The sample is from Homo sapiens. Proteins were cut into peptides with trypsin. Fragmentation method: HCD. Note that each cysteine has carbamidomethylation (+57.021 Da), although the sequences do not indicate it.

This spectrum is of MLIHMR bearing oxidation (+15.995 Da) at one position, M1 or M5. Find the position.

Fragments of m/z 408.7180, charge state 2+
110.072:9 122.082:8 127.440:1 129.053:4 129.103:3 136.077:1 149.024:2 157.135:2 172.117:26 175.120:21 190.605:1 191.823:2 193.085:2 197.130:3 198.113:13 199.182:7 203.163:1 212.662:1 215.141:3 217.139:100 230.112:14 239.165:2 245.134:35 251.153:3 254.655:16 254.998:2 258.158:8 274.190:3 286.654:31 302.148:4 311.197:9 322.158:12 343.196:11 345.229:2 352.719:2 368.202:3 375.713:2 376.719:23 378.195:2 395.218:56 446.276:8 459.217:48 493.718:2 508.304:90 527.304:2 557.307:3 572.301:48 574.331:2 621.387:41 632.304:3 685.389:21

Looking at b2 at 245.134, y3 at 459.217 and y4 at 572.301, the match is with M5, not with M1. It sits on M5: MLIHM[Oxidation]R.

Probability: 99%
Identified fragments: 217.139: a2; 508.304: y4-64; 395.218: y3-64; 459.217: y3; 572.301: y4; 621.387: y5-64; 245.134: b2; 286.654: y4^2; 376.719: p-64^2; 175.120: y1; 685.389: y5; 254.655: y4-64^2; 322.158: y2; 343.196: y5^2; 110.072: imm H; 311.197: y5-64^2; 258.158: y2-64; 251.153: internal-IH